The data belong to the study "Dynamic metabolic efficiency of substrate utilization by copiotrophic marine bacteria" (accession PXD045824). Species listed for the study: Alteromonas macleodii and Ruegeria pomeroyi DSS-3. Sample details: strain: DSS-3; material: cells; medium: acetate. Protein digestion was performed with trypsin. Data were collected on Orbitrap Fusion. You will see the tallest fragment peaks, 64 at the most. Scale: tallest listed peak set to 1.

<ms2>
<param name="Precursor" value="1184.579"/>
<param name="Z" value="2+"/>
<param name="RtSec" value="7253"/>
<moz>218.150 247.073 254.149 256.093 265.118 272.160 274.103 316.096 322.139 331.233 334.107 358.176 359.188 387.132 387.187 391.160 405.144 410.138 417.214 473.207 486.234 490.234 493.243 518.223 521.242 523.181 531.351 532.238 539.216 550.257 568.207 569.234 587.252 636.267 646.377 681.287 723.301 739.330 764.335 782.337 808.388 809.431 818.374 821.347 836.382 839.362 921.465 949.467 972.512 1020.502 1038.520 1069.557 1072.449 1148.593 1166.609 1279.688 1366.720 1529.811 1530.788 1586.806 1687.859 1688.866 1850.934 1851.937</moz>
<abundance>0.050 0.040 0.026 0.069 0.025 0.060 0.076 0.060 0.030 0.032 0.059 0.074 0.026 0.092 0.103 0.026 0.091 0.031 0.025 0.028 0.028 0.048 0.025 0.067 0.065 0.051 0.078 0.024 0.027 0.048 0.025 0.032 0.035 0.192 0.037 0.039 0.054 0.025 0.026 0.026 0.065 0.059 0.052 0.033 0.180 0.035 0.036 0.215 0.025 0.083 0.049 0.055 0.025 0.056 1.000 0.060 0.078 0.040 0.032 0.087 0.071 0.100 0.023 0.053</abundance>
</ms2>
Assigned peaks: {"218.15": "y2", "247.07": "b2", "254.15": "internal SAL-H2O", "256.09": "internal DSA-H2O", "265.12": "internal YT", "272.16": "internal SAL", "274.10": "internal DSA", "316.10": "b3-H2O", "322.14": "internal YTG", "331.23": "y3", "334.11": "b3", "358.18": "internal PPY", "387.13": "b4-H2O", "387.19": "internal DSAL", "405.14": "b4", "490.23": "a5", "518.22": "b5", "521.24": "internal PPYY", "531.35": "y5", "539.22": "internal PYYD", "636.27": "internal PPYYD", "646.38": "y6", "681.29": "b6", "723.30": "internal PPYYDS", "739.33": "internal PYYDSL", "764.34": "b7-H2O", "782.34": "b7", "809.43": "y7", "821.35": "b8-H2O", "839.36": "b8", "972.51": "y8", "1069.56": "y9", "1148.59": "y10-H2O", "1166.61": "y10", "1279.69": "y11", "1366.72": "y12", "1529.81": "y13", "1586.81": "y14", "1687.86": "y15", "1688.87": "y15 iso1", "1850.93": "y16"}
Candidate: MDSALYTGYSIPPYYDSLIAK
Reliability: 0.99
Calculated monoisotopic mass: 2367.1345 Da
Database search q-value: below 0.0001
Protein match: Biotin carboxylase (accC, Q5LUP3)
Location: 366-386
Species: Ruegeria pomeroyi
Order not shown by the fragments: M1-D2, S17-L18, A20-K21